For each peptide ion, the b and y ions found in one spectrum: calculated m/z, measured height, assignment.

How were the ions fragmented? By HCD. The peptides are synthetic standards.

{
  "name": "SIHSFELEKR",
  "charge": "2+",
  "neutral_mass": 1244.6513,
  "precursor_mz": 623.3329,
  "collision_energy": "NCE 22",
  "data": [[175.119,16,"y1"],[303.214,23,"y2"],[338.182,21,"b3"],[425.214,8,"b4"],[523.275,100,"y8++"],[674.383,5,"y5"],[701.325,7,"b6"],[821.452,11,"y6"],[908.484,31,"y7"],[943.452,14,"b8"],[1045.542,6,"y8"],[1071.547,7,"b9"]]
}

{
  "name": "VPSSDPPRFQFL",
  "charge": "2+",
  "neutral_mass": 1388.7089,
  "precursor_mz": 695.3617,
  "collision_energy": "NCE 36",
  "data": [[132.102,1,"y1"],[197.128,5,"b2"],[279.170,2,"y2"],[284.160,1,"b3"],[371.193,1,"b4"],[452.756,3,"y7++"],[486.219,3,"b5"],[645.828,2,"y11++"],[710.398,3,"y5"],[807.451,7,"y6"],[836.426,1,"b8"],[904.504,100,"y7"],[1019.531,1,"y8"],[1106.563,4,"y9"],[1111.553,1,"b10"],[1193.595,11,"y10"],[1290.648,2,"y11"]]
}

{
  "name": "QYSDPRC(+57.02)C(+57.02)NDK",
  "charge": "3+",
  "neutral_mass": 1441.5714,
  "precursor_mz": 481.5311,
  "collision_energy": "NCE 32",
  "data": [[147.113,8,"y1"],[262.140,3,"y2"],[292.129,1,"b2"],[426.676,2,"y6++"],[475.203,100,"y7++"],[494.188,2,"b4"],[576.232,6,"y9++"],[657.764,1,"y10++"],[696.244,2,"y5"]]
}

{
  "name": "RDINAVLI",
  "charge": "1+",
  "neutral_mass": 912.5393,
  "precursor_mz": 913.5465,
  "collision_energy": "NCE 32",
  "data": [[272.135,100,"b2"],[499.262,44,"b4"],[570.299,33,"b5"],[669.368,90,"b6"],[782.452,82,"b7"]]
}

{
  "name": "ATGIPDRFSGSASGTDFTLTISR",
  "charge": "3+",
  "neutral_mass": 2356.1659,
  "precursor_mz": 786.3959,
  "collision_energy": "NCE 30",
  "data": [[173.092,8,"b2"],[175.119,4,"y1"],[230.114,6,"b3"],[262.151,5,"y2"],[343.198,13,"b4"],[375.235,6,"y3"],[476.283,15,"y4"],[589.367,13,"y5"],[624.304,2,"b13++"],[690.414,21,"y6"],[711.378,1,"b7"],[750.370,1,"y15++"],[760.852,1,"b16++"],[837.483,17,"y7"],[858.447,2,"b8"],[884.910,1,"b18++"],[901.955,4,"y17++"],[941.453,1,"b19++"],[945.479,3,"b9"],[952.510,16,"y8"],[959.469,2,"y18++"],[1002.500,3,"b10"],[1007.995,100,"y19++"],[1053.557,8,"y9"],[1089.532,4,"b11"],[1093.048,13,"y21++"],[1110.579,14,"y10"],[1160.569,8,"b12"],[1197.611,10,"y11"],[1247.601,3,"b13"],[1268.648,1,"y12"],[1304.623,2,"b14"]]
}